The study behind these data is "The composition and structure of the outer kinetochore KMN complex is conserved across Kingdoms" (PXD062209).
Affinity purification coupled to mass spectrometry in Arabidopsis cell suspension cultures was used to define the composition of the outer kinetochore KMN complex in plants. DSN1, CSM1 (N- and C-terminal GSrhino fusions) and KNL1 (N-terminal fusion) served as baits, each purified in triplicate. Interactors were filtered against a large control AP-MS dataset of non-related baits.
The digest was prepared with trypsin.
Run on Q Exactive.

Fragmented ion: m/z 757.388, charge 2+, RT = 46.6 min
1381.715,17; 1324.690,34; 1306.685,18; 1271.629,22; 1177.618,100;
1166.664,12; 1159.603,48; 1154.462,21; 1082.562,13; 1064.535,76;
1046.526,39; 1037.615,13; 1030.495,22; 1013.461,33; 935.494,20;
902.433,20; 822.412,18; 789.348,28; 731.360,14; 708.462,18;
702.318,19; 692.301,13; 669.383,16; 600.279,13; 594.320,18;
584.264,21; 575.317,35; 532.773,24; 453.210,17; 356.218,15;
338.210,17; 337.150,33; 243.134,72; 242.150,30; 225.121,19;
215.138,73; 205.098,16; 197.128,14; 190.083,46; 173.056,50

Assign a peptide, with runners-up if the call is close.
ELLQQLSHDLFGN [0.99]

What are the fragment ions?
190.083 is y2 | 337.150 is y3 | 702.318 is y6 | 789.348 is y7 | 902.433 is y8 | 1030.495 is y9 | 1271.629 is y11 | 243.134 is b2 | 356.218 is b3 | 1064.535 is b9 | 532.773 is b9(2+) | 1177.618 is b10 | 1324.690 is b11 | 1381.715 is b12 | 173.056 is y2-NH3 | 1013.461 is y9-NH3 | 225.121 is b2-H2O | 338.210 is b3-H2O | 594.320 is b5-H2O | 1046.526 is b9-H2O | 1159.603 is b10-H2O | 1306.685 is b11-H2O | 215.138 is a2 | 205.098 is int(FG) | 242.150 is int(LQ) | 453.210 is int(LSHD)

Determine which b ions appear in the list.
b2, b3, b9, b10, b11 and b12.

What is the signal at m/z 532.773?
The ion b9(2+) accounts for m/z 532.773: the first 9 residues (ELLQQLSHD), charge 2+.